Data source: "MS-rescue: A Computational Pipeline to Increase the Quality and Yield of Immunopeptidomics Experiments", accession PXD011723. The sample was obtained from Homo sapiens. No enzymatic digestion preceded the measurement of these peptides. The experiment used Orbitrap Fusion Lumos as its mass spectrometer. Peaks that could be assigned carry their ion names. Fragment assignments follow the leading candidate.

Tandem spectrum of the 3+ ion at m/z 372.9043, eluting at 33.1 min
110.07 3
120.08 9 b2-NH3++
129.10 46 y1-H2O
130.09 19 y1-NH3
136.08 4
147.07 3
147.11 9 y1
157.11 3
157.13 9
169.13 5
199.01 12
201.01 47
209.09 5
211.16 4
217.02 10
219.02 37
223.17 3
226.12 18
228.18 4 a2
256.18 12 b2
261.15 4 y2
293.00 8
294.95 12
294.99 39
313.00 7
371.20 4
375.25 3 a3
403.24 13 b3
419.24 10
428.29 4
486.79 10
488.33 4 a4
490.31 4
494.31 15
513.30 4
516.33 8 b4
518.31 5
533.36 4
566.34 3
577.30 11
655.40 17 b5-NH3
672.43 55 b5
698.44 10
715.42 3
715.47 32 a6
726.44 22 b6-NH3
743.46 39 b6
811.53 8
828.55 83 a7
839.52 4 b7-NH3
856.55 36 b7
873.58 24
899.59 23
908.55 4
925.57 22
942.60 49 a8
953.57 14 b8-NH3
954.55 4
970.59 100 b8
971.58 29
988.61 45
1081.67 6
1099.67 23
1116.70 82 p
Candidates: {"RVFLRAINK": "firm"}
Error: -1.5 ppm
Intensity explained: 57%
Backbone bonds with an ion: 7 of 8
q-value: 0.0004
Taxon: Homo sapiens